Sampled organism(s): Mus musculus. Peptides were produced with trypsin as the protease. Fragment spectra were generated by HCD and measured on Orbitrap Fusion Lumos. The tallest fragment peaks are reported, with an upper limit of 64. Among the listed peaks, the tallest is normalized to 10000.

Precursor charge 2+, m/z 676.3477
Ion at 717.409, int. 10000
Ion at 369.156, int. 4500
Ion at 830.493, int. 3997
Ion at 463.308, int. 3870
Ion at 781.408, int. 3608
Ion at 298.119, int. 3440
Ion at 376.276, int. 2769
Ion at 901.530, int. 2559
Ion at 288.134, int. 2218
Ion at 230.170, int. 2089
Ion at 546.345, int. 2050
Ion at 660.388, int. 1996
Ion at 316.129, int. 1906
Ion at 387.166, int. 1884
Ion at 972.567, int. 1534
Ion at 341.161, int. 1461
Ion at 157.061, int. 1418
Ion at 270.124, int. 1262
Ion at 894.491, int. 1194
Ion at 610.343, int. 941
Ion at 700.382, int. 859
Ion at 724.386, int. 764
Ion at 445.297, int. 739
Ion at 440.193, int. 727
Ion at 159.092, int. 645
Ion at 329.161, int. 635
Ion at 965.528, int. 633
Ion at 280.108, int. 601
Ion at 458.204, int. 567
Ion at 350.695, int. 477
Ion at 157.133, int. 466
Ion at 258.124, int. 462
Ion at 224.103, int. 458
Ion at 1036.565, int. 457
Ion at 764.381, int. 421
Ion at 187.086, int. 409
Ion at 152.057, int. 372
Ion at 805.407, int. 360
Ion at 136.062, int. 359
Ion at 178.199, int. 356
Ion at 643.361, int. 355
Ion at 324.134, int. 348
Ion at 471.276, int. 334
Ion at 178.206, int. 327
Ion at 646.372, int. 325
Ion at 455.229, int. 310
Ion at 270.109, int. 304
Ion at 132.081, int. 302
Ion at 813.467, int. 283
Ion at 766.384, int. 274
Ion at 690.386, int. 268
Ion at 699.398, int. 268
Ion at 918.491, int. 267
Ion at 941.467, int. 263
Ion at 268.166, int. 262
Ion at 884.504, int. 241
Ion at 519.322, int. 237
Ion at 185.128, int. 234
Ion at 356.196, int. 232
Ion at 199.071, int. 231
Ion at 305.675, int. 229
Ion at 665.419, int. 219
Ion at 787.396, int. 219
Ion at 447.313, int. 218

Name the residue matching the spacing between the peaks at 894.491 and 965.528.
Subtraction gives 71.037, which matches the residue mass of alanine (A) (71.037).

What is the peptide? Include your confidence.
1) EWAALGNM[Oxidation]SK[TMT6plex] | almost certain

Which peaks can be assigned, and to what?
157.133 [int AL-28], 159.092 [immonium W], 185.128 [int AL], 230.170 [tag ion], 258.124 [int WA], 288.134 [a2], 298.119 [b2-18], 316.129 [b2], 329.161 [int WAA], 369.156 [b3-18], 376.276 [y1], 387.166 [b3], 440.193 [b4-18], 445.297 [y2-18], 458.204 [b4], 463.308 [y2], 546.345 [y3-64], 610.343 [y3], 660.388 [y4-64], 717.409 [y5-64], 724.386 [y4], 764.381 [y5-17], 781.408 [y5], 830.493 [y6-64], 894.491 [y6], 901.530 [y7-64], 965.528 [y7], 972.567 [y8-64], 1036.565 [y8]

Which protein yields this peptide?
Golgi resident protein GCP60 (Acbd3, Q8BMP6), residues 142 to 151.

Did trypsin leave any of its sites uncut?
Count: 0.

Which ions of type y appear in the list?
y1, y2, y3, y4, y5, y6, y7 and y8.